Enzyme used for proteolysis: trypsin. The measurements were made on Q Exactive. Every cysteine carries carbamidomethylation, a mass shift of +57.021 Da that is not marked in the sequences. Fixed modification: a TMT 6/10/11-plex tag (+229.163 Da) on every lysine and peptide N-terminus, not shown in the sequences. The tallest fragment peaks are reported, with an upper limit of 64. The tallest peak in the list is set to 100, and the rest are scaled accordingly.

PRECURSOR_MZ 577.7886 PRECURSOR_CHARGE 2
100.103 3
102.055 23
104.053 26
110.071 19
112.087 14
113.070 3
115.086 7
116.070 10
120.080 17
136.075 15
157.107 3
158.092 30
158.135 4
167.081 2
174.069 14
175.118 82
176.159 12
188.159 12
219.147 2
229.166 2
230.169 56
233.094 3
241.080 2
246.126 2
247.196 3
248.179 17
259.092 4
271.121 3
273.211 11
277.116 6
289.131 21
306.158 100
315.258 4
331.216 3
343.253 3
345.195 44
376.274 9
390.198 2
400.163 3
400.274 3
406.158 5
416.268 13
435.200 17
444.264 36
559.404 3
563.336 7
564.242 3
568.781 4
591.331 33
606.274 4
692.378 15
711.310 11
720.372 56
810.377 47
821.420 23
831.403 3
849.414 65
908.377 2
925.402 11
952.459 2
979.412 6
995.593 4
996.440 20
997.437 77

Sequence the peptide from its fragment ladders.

Precursor at m/z 577.7886 and 2+, hence neutral mass 1153.563 Da.

y series read C-terminus first; origin at water plus a proton (19.018):
y1 175.118: +156.100 = R
y2 306.158: +131.040 = M
y3 435.200: +129.042 = E
y4 564.242: +129.042 = E
y5 711.310: +147.068 = F
y6 810.377: +99.067 = V
Step from the last y ion to MH+: 344.19 = D with the terminal +229.16

b ladder (N-terminus first), start = proton (1.007):
b1 345.195: +344.188 = D with the terminal +229.16
b2 444.264: +99.069 = V
b3 591.331: +147.067 = F
b4 720.372: +129.041 = E
b5 849.414: +129.042 = E
Last b -> MH+ - H2O (whole peptide): 287.15 = a mass that would fit M + R, or T + W

DVFEEMR, calculated mass 1153.564 Da, is the peptide that was matched.

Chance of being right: 99%
Labelled peaks:
y2	306.158
y1	175.118
b5	849.414
b4	720.372
whole tag	230.169
y6	810.377
b1	345.195
b2	444.264
b3	591.331
y1-NH3	158.092
Imm-M	104.053
Imm-E	102.055
a5	821.420
y2-NH3	289.131
y3	435.200
Imm-F	120.080
a4	692.378
Imm-R-NH3	112.087
a2	416.268
y5	711.310
a3	563.336
internal FE	277.116
internal FEE	406.158
internal EE	259.092
parent-H2O++	568.781
y1-H2O	157.107
b5-H2O	831.403
y4	564.242
internal EE-H2O	241.080